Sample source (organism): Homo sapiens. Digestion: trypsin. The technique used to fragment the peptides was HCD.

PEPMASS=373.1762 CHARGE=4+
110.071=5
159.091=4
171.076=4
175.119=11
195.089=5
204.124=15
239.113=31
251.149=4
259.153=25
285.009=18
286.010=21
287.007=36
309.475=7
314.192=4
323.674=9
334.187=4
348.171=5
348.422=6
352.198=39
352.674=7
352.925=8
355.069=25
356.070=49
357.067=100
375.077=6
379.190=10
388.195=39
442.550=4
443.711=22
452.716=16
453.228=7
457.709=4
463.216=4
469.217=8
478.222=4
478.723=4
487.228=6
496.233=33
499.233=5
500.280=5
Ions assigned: 175.119: y1 +R; 259.153: y3++ +WR; 323.674: y4++ +E; 388.195: y5++ +E; 452.716: y6++ +E; 496.233: y7++ +S; 239.113: b2 +TH; 352.198: b3 +L; 499.233: b4 +M(+15.99); 314.192: y2-NH3; 379.190: y5-H2O++; 443.711: y6-H2O++; 487.228: y7-H2O++; 334.187: b3-H2O; 251.149: internal HL; 110.071: imm(H); 159.091: imm(W)
Proposed peptides:
1. THLM(+15.99)SEEEWRR, probability 99%
Formula: C62H96N20O21S
Explained intensity: 43%
Taxon: Homo sapiens
Precursor neutral mass: 1488.676 Da
Residues the ladder does not order: T1-H2, W9-R10